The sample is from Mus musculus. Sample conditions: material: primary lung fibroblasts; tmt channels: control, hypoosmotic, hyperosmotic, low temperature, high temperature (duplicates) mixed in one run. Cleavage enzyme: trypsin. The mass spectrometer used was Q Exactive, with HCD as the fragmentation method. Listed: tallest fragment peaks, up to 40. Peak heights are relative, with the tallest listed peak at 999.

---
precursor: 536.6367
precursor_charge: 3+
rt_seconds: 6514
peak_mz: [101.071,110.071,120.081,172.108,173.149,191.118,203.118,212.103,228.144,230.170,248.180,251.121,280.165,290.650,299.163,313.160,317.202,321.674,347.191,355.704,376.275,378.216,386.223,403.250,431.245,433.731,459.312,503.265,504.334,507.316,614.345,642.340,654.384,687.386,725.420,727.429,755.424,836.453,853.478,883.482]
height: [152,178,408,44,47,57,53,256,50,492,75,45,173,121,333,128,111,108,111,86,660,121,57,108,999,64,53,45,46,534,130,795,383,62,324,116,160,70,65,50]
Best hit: (tmt)-SNPNIQAFMK(tmt) - 99%
Modified residues: a TMT 6/10/11-plex tag on the N-terminus and a TMT 6/10/11-plex tag on K10; Formula: C66[13C]8H120N16[15N]2O19S; Theoretical neutral mass: 1606.8907 Da; Error: -1.5 ppm; Share of listed intensity explained: 74%; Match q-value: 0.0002; Protein's organism: Mus musculus
Marked peaks:
imm. Q: 101.071
imm. F: 120.081
internal NP: 212.103
whole tag: 230.170
b1: 317.202
y1: 376.275
a2: 403.250
b2: 431.245
y2: 507.316
a4: 614.345
b4: 642.340
y3: 654.384
y4: 725.420
a5: 727.429
b5: 755.424
y5-17: 836.453
y5: 853.478
b6: 883.482